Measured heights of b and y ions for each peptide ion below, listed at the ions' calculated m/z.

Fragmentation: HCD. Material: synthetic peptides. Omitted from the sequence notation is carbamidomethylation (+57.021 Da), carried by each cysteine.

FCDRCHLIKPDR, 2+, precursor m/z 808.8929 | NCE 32
(1442.667, 69) b11
(1230.587, 26) b9
(1102.492, 14) b8
(1038.551, 10) y8
(989.408, 9) b7
(878.521, 7) y7
(876.324, 4) b6
(741.462, 7) y6
(721.837, 8) b11(2+)
(655.343, 7) y10(2+)
(628.378, 9) y5
(597.830, 53) y9(2+)
(579.234, 10) b4
(551.750, 4) b8(2+)
(515.294, 10) y4
(495.208, 6) b7(2+)
(387.199, 23) y3
(175.119, 100) y1

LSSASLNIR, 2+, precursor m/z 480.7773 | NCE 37
(847.463, 90) y8
(760.431, 100) y7
(673.399, 34) y6
(602.362, 62) y5
(515.330, 20) y4
(446.225, 1) b5
(402.246, 21) y3
(359.193, 2) b4
(288.203, 8) y2
(288.155, 1) b3
(201.123, 26) b2
(175.119, 27) y1

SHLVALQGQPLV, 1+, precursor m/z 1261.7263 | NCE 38
(621.372, 9) b6
(508.288, 38) b5
(437.251, 30) b4
(338.182, 100) b3
(328.223, 6) y3
(225.098, 84) b2

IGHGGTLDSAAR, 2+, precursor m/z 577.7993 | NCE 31
(1041.507, 1) y11
(984.486, 1) y10
(980.480, 1) b11
(909.442, 1) b10
(847.427, 57) y9
(790.405, 15) y8
(751.373, 3) b8
(733.384, 5) y7
(636.346, 1) b7
(632.336, 5) y6
(523.262, 2) b6
(521.257, 31) y11(2+)
(519.252, 3) y5
(492.746, 100) y10(2+)
(422.215, 2) b5
(404.225, 14) y4
(365.193, 5) b4
(317.193, 1) y3
(308.172, 18) b3
(246.156, 1) y2
(175.119, 7) y1
(171.113, 1) b2

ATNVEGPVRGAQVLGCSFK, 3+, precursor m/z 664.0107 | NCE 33
(1180.607, 7) b12
(1066.535, 8) y10
(938.476, 8) y8
(909.470, 29) y17(2+)
(852.448, 17) y16(2+)
(810.418, 5) y7
(802.914, 100) y15(2+)
(768.389, 6) b8
(738.393, 88) y14(2+)
(711.349, 14) y6
(709.882, 11) y13(2+)
(598.265, 23) y5
(541.244, 7) y4
(386.203, 6) b4
(381.213, 10) y3
(294.181, 11) y2
(287.135, 25) b3
(173.092, 14) b2
(147.113, 29) y1

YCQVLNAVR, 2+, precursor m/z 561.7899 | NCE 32
(959.509, 13) y8
(799.478, 100) y7
(671.420, 60) y6
(572.352, 57) y5
(551.228, 2) b4
(480.258, 7) y8(2+)
(459.267, 25) y4
(452.160, 11) b3
(345.224, 8) y3
(324.101, 31) b2
(286.679, 1) y5(2+)
(274.187, 5) y2
(175.119, 16) y1

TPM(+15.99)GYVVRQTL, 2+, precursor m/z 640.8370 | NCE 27
(1082.566, 27) y9
(935.531, 51) y8
(920.466, 4) b8
(878.509, 15) y7
(764.365, 6) b7
(715.446, 35) y6
(665.296, 7) b6
(616.378, 23) y5
(590.313, 100) y10(2+)
(575.290, 24) b10(2+)
(566.228, 9) b5
(541.787, 14) y9(2+)
(524.766, 9) b9(2+)
(517.309, 21) y4
(403.165, 5) b4
(346.143, 4) b3
(233.150, 3) y2
(199.108, 14) b2
(132.102, 5) y1

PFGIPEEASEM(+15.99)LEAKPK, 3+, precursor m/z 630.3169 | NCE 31
(1474.709, 4) y13
(1248.614, 3) y11
(1119.571, 6) y10
(1048.534, 8) y9
(961.502, 4) y8
(928.441, 3) b9
(896.445, 14) y16(2+)
(841.409, 6) b8
(832.460, 9) y7
(822.911, 21) y15(2+)
(794.400, 4) y14(2+)
(770.372, 10) b7
(737.858, 100) y13(2+)
(689.332, 3) y12(2+)
(641.329, 10) b6
(624.811, 4) y11(2+)
(572.340, 14) y5
(560.289, 6) y10(2+)
(524.771, 8) y9(2+)
(512.287, 2) b5
(481.255, 4) y8(2+)
(443.298, 11) y4
(416.733, 4) y7(2+)
(415.234, 28) b4
(372.261, 7) y3
(302.150, 43) b3
(245.128, 21) b2
(244.166, 41) y2
(147.113, 15) y1

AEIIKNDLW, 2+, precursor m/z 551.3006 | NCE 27
(1030.557, 1) y8
(901.514, 52) y7
(897.504, 58) b8
(788.430, 51) y6
(784.420, 43) b7
(675.346, 42) y5
(555.350, 2) b5
(547.251, 2) y4
(451.261, 11) y7(2+)
(449.256, 1) b8(2+)
(427.255, 10) b4
(394.719, 1) y6(2+)
(392.714, 7) b7(2+)
(318.181, 6) y2
(314.171, 35) b3
(205.097, 100) y1
(201.087, 75) b2

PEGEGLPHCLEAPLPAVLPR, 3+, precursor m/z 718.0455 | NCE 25
(1500.715, 6) b14
(1290.578, 20) b12
(1175.715, 8) y11
(1062.631, 17) y10
(1028.038, 19) y19(2+)
(963.517, 43) y18(2+)
(935.006, 10) y17(2+)
(870.485, 13) y16(2+)
(862.551, 81) y8
(817.384, 16) b8
(785.432, 36) y14(2+)
(765.498, 5) y7
(750.861, 40) b14(2+)
(694.319, 30) b13(2+)
(680.325, 12) b7
(652.414, 100) y6
(645.793, 83) b12(2+)
(610.274, 43) b11(2+)
(583.272, 14) b6
(545.753, 25) b10(2+)
(489.211, 24) b9(2+)
(484.324, 5) y4
(467.298, 4) y9(2+)
(431.779, 22) y8(2+)
(413.167, 7) b4
(409.196, 7) b8(2+)
(326.711, 52) y6(2+)
(284.124, 9) b3
(272.172, 6) y2
(227.103, 25) b2
(175.119, 8) y1

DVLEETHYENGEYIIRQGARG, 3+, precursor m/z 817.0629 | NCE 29
(1118.043, 83) y19(2+)
(1109.524, 12) b19(2+)
(1061.501, 48) y18(2+)
(996.980, 68) y17(2+)
(987.442, 8) b8
(932.458, 77) y16(2+)
(881.935, 80) y15(2+)
(813.405, 100) y14(2+)
(731.873, 49) y13(2+)
(687.320, 14) b6
(667.352, 23) y12(2+)
(610.331, 8) y11(2+)
(517.299, 22) y9(2+)
(488.258, 7) y5
(457.229, 15) b4
(328.187, 22) b3
(215.103, 86) b2

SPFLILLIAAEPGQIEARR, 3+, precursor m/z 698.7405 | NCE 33
(1310.718, 1) y12
(1197.633, 3) y11
(1126.596, 2) y10
(1055.559, 1) y9
(960.551, 1) b18(2+)
(955.565, 25) y17(2+)
(926.517, 12) y8
(897.581, 1) b8
(882.031, 36) y16(2+)
(829.464, 1) y7
(825.489, 74) y15(2+)
(772.442, 1) y6
(768.946, 100) y14(2+)
(712.404, 62) y13(2+)
(671.413, 10) b6
(655.862, 52) y12(2+)
(599.320, 27) y11(2+)
(563.802, 11) y10(2+)
(558.329, 16) b5
(528.283, 4) y9(2+)
(463.762, 31) y8(2+)
(445.245, 28) b4
(415.236, 1) y7(2+)
(402.257, 4) y3
(332.160, 38) b3
(185.092, 16) b2
(175.119, 8) y1